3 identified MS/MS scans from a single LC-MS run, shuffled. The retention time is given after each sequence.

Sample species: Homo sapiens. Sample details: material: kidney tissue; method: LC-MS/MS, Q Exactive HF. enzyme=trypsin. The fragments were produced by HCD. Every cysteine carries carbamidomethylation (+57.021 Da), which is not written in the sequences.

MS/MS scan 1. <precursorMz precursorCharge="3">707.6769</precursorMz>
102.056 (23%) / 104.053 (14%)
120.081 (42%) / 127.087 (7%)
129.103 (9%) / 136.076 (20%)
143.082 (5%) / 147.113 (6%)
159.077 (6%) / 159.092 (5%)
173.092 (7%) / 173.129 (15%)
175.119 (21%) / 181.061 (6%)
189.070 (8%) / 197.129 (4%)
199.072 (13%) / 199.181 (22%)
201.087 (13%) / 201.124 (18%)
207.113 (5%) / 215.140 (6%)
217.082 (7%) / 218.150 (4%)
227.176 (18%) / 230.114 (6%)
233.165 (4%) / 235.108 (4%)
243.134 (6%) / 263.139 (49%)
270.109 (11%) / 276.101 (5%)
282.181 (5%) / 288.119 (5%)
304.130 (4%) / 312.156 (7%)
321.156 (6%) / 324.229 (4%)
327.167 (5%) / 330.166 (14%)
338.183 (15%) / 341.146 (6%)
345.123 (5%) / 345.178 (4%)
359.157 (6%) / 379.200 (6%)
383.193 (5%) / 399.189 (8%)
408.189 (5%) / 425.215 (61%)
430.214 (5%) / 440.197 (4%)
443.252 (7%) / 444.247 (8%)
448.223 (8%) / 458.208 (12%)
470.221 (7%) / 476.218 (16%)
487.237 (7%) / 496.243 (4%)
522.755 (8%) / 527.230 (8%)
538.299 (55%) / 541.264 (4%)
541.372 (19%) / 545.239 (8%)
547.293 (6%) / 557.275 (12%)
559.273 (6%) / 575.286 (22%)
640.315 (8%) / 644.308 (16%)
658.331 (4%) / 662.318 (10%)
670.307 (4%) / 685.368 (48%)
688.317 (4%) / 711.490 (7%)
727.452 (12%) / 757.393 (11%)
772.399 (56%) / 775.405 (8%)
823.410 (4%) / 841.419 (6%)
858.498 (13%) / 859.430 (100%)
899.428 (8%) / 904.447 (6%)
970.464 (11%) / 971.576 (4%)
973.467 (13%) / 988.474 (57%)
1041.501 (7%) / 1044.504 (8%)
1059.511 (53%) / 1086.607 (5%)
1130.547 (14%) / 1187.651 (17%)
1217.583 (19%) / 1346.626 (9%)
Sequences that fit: {"MGSSLVSIESAAESSFLSYR": "99%"}
Annotation: 102.056 (E immonium); 104.053 (M immonium); 120.081 (F immonium); 136.076 (Y immonium); 143.082 (int(AA)); 159.077 (int(SA)); 173.092 (int(AE-CO)); 173.129 (int(SL-CO)); 175.119 (y1); 189.070 (b2); 199.072 (int(ES-H2O)); 201.087 (int(AE)); 201.124 (int(SL)); 207.113 (int(SF-CO)); 215.140 (int(IE-CO)); 217.082 (int(ES)); 230.114 (int(SAA)); 235.108 (int(SF)); 243.134 (int(IE)); 270.109 (int(ESA-H2O)); 276.101 (b3); 288.119 (int(ESA)); 312.156 (int(SIE-H2O)); 321.156 (y2-NH3); 330.166 (int(SIE)); 338.183 (y2); 345.123 (b4-H2O); 345.178 (int(GSSL)); 359.157 (int(ESAA)); 408.189 (y3-NH3); 425.215 (y3); 448.223 (a5); 458.208 (b5-H2O); 476.218 (b5); 538.299 (y4); 547.293 (a6); 557.275 (b6-H2O); 575.286 (b6); 644.308 (b7-H2O); 662.318 (b7); 685.368 (y5); 757.393 (b8-H2O); 772.399 (y6); 775.405 (b8); 823.410 (y15^2+); 841.419 (y7-H2O); 859.430 (y7); 904.447 (b9); 970.464 (y8-H2O); 973.467 (b10-H2O); 988.474 (y8); 1041.501 (y9-H2O); 1044.504 (b11-H2O); 1059.511 (y9); 1130.547 (y10); 1217.583 (y11); 1346.626 (y12)
Elution time: 100.0 minutes

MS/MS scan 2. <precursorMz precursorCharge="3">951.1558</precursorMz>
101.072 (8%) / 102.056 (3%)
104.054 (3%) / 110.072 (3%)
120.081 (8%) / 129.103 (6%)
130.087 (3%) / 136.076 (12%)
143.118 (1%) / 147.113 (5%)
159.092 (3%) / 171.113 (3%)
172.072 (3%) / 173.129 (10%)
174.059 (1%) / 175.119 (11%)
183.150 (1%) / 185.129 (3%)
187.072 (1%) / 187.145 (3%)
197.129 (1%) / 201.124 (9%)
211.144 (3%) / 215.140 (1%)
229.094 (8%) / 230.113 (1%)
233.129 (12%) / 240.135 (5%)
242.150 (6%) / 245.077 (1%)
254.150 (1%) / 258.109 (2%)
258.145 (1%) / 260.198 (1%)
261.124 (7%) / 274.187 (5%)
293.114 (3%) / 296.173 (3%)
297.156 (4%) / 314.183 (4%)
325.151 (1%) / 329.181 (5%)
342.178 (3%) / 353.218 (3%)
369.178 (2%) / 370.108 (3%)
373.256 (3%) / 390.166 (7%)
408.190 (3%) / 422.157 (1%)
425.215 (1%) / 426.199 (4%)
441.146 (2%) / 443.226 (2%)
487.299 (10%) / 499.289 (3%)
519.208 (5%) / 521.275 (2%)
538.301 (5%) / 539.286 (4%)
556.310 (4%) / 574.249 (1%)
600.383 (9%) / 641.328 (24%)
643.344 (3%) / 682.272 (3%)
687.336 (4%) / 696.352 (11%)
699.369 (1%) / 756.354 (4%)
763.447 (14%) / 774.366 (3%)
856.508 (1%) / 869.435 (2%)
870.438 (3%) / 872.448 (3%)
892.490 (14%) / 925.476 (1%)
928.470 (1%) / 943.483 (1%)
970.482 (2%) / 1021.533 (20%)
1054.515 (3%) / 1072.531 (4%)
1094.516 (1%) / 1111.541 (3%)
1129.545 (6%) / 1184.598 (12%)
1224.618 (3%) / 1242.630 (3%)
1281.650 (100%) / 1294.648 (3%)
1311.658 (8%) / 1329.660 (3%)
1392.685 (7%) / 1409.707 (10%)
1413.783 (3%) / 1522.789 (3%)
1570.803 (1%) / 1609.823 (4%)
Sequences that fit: {"GNGLTLSTQAEGLSLQPYEEYLNVVR": "99%"}
Annotation: 101.072 (Q immonium); 102.056 (E immonium); 136.076 (Y immonium); 143.118 (int(GL-CO)); 171.113 (int(GL)); 172.072 (b2); 173.129 (int(LS-CO)); 175.119 (y1); 187.072 (int(EG)); 187.145 (int(LT-CO)); 197.129 (int(LT-H2O)); 201.124 (int(LS)); 215.140 (int(LT)); 229.094 (b3); 230.113 (int(TQ)); 233.129 (int(PY-CO)); 240.135 (int(GLS-H2O)); 242.150 (int(LQ)); 258.109 (int(AEG)); 258.145 (int(GLS)); 261.124 (int(PY)); 274.187 (y2); 293.114 (int(YE)); 314.183 (a4); 325.151 (b4-NH3); 329.181 (int(SLQ)); 342.178 (b4); 373.256 (y3); 390.166 (int(PYE)); 422.157 (int(YEE)); 425.215 (b5-H2O); 426.199 (b5-NH3); 443.226 (b5); 487.299 (y4); 519.208 (int(PYEE)); 538.301 (b6-H2O); 539.286 (b6-NH3); 556.310 (b6); 600.383 (y5); 641.328 (y10^2+); 643.344 (b7); 682.272 (int(PYEEY)); 696.352 (y11-H2O^2+); 763.447 (y6); 872.448 (b9); 892.490 (y7); 925.476 (b10-H2O); 943.483 (b10); 1021.533 (y8); 1054.515 (b11-H2O); 1072.531 (b11); 1111.541 (b12-H2O); 1129.545 (b12); 1184.598 (y9); 1224.618 (b13-H2O); 1242.630 (b13); 1281.650 (y10); 1311.658 (b14-H2O); 1329.660 (b14); 1392.685 (y11-NH3); 1409.707 (y11); 1522.789 (y12); 1570.803 (b16); 1609.823 (y13)
Elution time: 99.0 minutes

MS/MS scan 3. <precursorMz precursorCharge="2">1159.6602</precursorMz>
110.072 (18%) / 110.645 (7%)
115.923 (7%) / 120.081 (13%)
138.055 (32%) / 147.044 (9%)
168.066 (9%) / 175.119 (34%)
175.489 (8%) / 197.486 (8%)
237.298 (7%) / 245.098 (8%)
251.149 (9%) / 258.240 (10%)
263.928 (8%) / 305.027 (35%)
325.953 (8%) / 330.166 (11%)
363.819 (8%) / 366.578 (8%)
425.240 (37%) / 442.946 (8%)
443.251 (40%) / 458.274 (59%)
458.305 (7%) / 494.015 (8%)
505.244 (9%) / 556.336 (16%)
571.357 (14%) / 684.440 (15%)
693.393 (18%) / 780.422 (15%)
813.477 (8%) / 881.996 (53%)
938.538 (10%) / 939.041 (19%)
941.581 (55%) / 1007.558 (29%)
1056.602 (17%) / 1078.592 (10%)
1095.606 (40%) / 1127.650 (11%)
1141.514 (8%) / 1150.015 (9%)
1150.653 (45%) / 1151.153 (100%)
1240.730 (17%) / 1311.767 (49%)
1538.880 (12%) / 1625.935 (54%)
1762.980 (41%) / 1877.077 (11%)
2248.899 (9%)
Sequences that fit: {"EVTLIHSQVALADKELLPSVR": "99%"}
Annotation: 110.072 (H immonium); 175.119 (y1); 251.149 (int(IH)); 330.166 (b3); 425.240 (b4-H2O); 443.251 (b4); 458.274 (y4); 556.336 (b5); 571.357 (y5); 684.440 (y6); 693.393 (b6); 780.422 (b7); 813.477 (y7); 881.996 (y16^2+); 938.538 (y17^2+); 939.041 (y17^2+ iso1); 941.581 (y8); 1007.558 (b9); 1056.602 (y9); 1078.592 (b10); 1127.650 (y10); 1150.653 (p-H2O^2+); 1151.153 (p-NH3^2+); 1240.730 (y11); 1311.767 (y12); 1538.880 (y14); 1625.935 (y15); 1762.980 (y16)
Elution time: 72.4 minutes